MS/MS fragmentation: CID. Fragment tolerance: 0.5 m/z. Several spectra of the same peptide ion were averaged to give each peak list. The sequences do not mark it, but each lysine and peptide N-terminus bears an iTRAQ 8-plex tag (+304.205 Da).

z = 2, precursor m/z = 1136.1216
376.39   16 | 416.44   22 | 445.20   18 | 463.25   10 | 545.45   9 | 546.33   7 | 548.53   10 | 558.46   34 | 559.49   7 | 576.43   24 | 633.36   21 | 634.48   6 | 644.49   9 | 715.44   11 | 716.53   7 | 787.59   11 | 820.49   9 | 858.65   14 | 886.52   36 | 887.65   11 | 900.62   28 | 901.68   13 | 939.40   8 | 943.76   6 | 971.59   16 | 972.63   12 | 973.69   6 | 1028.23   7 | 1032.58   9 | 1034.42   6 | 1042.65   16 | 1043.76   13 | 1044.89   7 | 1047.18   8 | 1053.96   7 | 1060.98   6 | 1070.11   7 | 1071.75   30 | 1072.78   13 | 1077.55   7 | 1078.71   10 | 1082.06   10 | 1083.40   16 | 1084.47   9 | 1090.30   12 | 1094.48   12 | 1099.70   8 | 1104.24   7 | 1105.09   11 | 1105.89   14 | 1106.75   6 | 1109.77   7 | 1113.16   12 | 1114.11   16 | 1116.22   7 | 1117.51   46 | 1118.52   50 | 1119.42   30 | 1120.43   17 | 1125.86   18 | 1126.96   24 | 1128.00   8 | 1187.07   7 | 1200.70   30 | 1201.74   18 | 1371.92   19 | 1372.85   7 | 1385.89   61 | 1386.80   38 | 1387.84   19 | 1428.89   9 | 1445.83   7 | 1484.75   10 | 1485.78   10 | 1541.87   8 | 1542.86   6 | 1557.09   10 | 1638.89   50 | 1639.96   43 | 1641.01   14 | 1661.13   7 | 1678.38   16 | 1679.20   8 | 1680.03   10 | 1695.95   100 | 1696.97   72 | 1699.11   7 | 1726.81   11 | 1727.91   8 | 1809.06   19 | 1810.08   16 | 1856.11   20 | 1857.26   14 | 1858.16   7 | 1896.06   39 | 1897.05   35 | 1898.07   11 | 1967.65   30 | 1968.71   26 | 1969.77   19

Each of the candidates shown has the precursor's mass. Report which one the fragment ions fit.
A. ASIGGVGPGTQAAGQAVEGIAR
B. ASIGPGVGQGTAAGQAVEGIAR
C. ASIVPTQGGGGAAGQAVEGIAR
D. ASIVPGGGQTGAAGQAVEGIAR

B, sequence ASIGPGVGQGTAAGQAVEGIAR. The matched b and y ions number 21 for A, 28 for B, 19 for C and 24 for D.

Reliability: secure
Marked peaks:
b1: 376.39
y4: 416.44
b2-H2O: 445.20
b2: 463.25
y5: 545.45
a3: 548.53
b3-H2O: 558.46
b3-H2O M+1: 559.49
b3: 576.43
b4: 633.36
b4 M+1: 634.48
y6: 644.49
y7: 715.44
b6: 787.59
a7: 858.65
b7: 886.52
b7 M+1: 887.65
y9: 900.62
y9 M+1: 901.68
b8: 943.76
y10: 971.59
y10 M+1: 972.63
y11: 1042.65
b9: 1071.75
b9 M+1: 1072.78
y13: 1200.70
y13 M+1: 1201.74
b13: 1371.92
b13 M+1: 1372.85
y15: 1385.89
y15 M+1: 1386.80
b14: 1428.89
y16: 1484.75
y16 M+1: 1485.78
y17: 1541.87
y17 M+1: 1542.86
b15: 1557.09
y18: 1638.89
y18 M+1: 1639.96
y19: 1695.95
y19 M+1: 1696.97
a17: 1699.11
y20: 1809.06
y20 M+1: 1810.08
b18: 1856.11
b18 M+1: 1857.26
y21: 1896.06
y21 M+1: 1897.05